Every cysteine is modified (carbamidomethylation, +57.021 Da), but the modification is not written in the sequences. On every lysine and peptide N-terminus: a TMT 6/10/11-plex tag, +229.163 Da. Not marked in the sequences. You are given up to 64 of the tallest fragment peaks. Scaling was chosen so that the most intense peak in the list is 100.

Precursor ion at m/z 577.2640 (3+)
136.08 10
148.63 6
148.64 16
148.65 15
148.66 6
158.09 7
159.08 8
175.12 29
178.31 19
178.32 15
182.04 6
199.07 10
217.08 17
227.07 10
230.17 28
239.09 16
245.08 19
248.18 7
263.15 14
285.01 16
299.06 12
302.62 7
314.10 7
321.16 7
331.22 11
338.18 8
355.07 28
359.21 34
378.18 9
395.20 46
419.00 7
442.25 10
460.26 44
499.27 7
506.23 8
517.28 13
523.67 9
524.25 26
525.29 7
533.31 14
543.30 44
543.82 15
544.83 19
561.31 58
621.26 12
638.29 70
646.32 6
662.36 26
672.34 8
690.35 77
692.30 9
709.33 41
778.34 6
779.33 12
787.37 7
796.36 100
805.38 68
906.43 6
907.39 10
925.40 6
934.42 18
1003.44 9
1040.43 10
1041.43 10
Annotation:
* 175.12 = y1
* 338.18 = y2
* 395.20 = y3
* 524.25 = y4
* 638.29 = y5
* 709.33 = y6
* 796.36 = y7
* 925.40 = y8
* 1040.43 = y9
* 359.21 = b1
* 460.26 = b2
* 561.31 = b3
* 690.35 = b4
* 805.38 = b5
* 934.42 = b6
* 158.09 = y1-NH3
* 321.16 = y2-NH3
* 378.18 = y3-NH3
* 506.23 = y4-H2O
* 621.26 = y5-NH3
* 692.30 = y6-NH3
* 778.34 = y7-H2O
* 779.33 = y7-NH3
* 907.39 = y8-H2O
* 442.25 = b2-H2O
* 543.30 = b3-H2O
* 672.34 = b4-H2O
* 787.37 = b5-H2O
* 1003.44 = b7-H2O
* 331.22 = a1
* 533.31 = a3
* 662.36 = a4
* 906.43 = a6
* 159.08 = internal SA
* 199.07 = internal ES-H2O
* 217.08 = internal ES
* 227.07 = internal EN(+0.98)-H2O
* 245.08 = internal EN(+0.98)
* 136.08 = imm Y
* 230.17 = whole tag
* 1041.43 = y9 M+1
Putative peptide: ETTEN(+0.98)ESANEGYR
Probability: 0.99
Theoretical neutral mass: 1728.7641 Da; Precursor mass error: +3.5 ppm; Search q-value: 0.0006; From protein: Photosystem II protein D1 (psbA, P83755); Residues: 226-238; Protein's organism: Arabidopsis thaliana; Residues the ladder does not order: none

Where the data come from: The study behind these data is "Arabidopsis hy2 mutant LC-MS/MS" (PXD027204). The sample was prepared from Arabidopsis thaliana. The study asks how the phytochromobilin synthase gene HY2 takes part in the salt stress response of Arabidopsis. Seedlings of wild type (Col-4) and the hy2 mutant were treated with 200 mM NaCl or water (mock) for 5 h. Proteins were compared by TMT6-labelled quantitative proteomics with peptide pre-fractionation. The sample: strain: Col-4; material: seedlings; genotype: wild type; medium: half-strength Murashige and Skoog, 1% sucrose, agar; fraction: 5. Digestion: trypsin. Instrument and fragmentation method: Orbitrap Fusion Lumos, HCD.